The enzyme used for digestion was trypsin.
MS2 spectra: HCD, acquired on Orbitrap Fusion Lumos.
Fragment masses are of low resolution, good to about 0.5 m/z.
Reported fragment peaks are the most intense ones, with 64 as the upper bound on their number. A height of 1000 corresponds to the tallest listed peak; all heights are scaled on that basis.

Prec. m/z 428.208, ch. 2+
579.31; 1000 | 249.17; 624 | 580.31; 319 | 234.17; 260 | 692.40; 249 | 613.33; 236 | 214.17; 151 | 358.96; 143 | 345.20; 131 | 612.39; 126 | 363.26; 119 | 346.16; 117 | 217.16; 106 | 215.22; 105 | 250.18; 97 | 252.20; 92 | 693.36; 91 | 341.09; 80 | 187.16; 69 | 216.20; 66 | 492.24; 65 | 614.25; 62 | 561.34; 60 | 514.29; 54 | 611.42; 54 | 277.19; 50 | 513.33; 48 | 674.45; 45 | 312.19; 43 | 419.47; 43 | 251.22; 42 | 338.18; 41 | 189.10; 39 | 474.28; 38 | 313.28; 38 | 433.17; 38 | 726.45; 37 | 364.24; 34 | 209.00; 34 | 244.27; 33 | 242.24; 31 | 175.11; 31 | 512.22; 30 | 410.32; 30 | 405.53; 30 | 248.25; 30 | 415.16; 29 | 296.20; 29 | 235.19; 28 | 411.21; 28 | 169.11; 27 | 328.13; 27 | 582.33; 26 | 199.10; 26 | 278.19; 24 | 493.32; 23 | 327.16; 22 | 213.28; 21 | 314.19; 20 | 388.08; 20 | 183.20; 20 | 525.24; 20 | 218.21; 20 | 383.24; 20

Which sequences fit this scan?
YISEESK
Probability: 99%

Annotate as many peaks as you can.
579.31 y5, 249.17 a2, 580.31 y5 iso1, 234.17 y2, 692.40 y6, 345.20 y3-H2O, 363.26 y3, 217.16 y2-NH3, 693.36 y6 iso1, 492.24 y4, 561.34 y5-H2O, 277.19 b2, 674.45 y6-H2O, 474.28 y4-H2O, 364.24 b3

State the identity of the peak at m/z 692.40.
The signal at m/z 692.40 corresponds to y6, namely the last 6 residues (ISEESK), charge 1+.

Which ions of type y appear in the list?
y2, y3, y4, y5 and y6.